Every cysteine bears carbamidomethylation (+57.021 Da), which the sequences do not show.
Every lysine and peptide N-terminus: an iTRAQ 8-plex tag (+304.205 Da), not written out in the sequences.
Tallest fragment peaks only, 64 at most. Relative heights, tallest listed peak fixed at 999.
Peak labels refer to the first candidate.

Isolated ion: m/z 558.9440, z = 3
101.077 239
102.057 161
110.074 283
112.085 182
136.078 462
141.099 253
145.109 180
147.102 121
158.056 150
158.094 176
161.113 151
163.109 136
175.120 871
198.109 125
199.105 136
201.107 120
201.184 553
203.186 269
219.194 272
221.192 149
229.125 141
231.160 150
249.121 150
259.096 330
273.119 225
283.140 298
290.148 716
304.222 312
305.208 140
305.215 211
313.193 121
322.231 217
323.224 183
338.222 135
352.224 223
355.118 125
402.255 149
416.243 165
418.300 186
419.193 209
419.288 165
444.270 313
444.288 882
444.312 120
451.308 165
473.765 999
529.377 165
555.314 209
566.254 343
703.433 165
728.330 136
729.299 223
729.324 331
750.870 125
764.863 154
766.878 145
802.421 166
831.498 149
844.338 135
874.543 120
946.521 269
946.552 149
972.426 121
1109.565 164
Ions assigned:
- 136.078: imm. Y
- 158.094: y1-NH3
- 175.120: y1
- 231.160: b1^2
- 273.119: y2-NH3
- 290.148: y2
- 305.215: cleaved tag
- 352.224: b3^2
- 419.193: y3
- 473.765: b5^2
- 566.254: y4
- 703.433: b3
- 729.324: y5
- 750.870: b9^2
- 831.498: b4
- 844.338: y6
- 946.521: b5
Call: RIEQDYFEDR
Posterior probability: 99%
Modifications: only the fixed ones | Precursor error: -12.8 ppm | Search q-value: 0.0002 | From protein: Metaxin-2 (Mtx2, F7FAZ7) | Location: 248-257 | Species: Rattus norvegicus | Observed mass: 1673.810 Da | Residues whose order the peaks leave open: I2-E3

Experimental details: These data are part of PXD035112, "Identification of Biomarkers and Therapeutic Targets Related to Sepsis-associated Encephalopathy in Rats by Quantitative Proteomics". The sample was prepared from Rattus norvegicus. Whole brains (3 pooled per tube) lysed in SDS buffer, reduced, alkylated, trypsin digested, iTRAQ 8-plex labelled, high-pH reversed-phase fractionated into 12 fractions, nano-LC C18 with data-dependent acquisition on a TripleTOF 5600. The peptides come from proteins digested with trypsin. MS used: TripleTOF 5600.